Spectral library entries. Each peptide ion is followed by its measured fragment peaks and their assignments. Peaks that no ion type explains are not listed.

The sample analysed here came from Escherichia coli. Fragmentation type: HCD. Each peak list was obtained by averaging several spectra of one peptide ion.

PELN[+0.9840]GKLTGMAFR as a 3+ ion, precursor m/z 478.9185
102.056 3 immonium E
104.054 5 immonium M
120.082 13 immonium F
158.094 4 y1-NH3
175.120 18 y1
186.125 15 internal GK
187.146 4 internal LT-CO
197.130 5 internal LT-H2O
199.109 71 a2
215.141 17 internal LT
225.125 3 internal EL-H2O
227.104 74 b2
243.135 3 internal EL
299.210 3 internal GKL
301.153 11 internal N[+0.9840]GK
305.163 6 y2-NH3
311.665 3 b6-H2O++
322.190 6 y2
340.190 13 b3
368.207 6 b7-H2O++
376.201 3 y3-NH3
377.213 5 b7++
393.227 16 y3
455.216 9 b4
462.264 6 y8++
481.769 5 y9-H2O++
490.775 18 y9++
512.238 5 b5
524.269 13 y4
539.283 9 y10-H2O++
548.288 33 y10++
581.290 68 y5
595.826 6 y11-H2O++
604.831 18 y11++
640.334 9 b6
660.347 11 y12-H2O++
664.328 5 y6-H2O
669.352 8 y12++
682.339 100 y6
777.414 5 y7-H2O
795.424 50 y7
923.519 3 y8
980.541 5 y9
1095.569 11 y10
Match confidence: 0.99

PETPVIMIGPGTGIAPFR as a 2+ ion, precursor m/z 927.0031
169.097 5 internal AP
169.134 15 internal PV-CO
175.119 16 y1
197.129 23 internal PV
199.108 14 a2
227.103 40 b2
280.166 5 internal TPV-H2O
298.176 10 internal TPV
310.140 7 b3-H2O
310.213 24 internal PVI
328.150 45 b3
411.262 6 internal TPVI
419.241 9 y3
441.253 19 internal PVIM
490.278 6 y4
496.278 7 a5
506.263 5 b5-H2O
524.273 19 b5
554.341 8 internal PVIMI
609.363 6 a6
619.346 6 b6-H2O
637.359 15 b6
660.385 5 y6
750.387 5 b7-H2O
768.397 13 b7
881.481 5 b8
915.505 41 y9
972.526 100 y10
1085.611 47 y11
1216.651 61 y12
1329.737 31 y13
1428.805 6 y14
1525.858 40 y15
1626.902 6 y16
Match confidence: 0.99